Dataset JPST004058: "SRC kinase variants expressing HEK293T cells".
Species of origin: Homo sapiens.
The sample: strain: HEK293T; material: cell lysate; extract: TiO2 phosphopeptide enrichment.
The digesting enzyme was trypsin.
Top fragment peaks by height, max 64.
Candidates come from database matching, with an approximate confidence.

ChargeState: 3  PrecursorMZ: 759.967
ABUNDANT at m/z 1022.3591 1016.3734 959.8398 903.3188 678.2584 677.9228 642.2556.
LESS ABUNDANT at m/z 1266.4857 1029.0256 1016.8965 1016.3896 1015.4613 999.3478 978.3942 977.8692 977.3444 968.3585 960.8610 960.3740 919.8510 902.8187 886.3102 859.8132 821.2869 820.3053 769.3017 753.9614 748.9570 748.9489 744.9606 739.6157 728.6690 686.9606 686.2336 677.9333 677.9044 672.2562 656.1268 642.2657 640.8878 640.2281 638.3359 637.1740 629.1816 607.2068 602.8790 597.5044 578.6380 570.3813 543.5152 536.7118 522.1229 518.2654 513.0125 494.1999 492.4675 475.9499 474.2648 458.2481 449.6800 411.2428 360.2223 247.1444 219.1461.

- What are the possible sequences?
  FVINYDY[+79.9663]PNSSEDY[+79.9663]VHR
How sure: good

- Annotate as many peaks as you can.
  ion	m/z
y10 2+	642.2556
y14 2+	959.8398
y15 3+ isotope	678.2584
y15 3+	677.9228
y15 2+	1016.3734
y13 2+ isotope	903.3188
b2	247.1444
y13 2+	902.8187
p-H2O 3+	753.9614
a2	219.1461
y6 2+	449.6800
y3	411.2428
y14 3+	640.2281
y10-NH3	1266.4857
y12 2+	821.2869
b3	360.2223
y8 2+	536.7118
y7-NH3	968.3585
b4	474.2648
y5	769.3017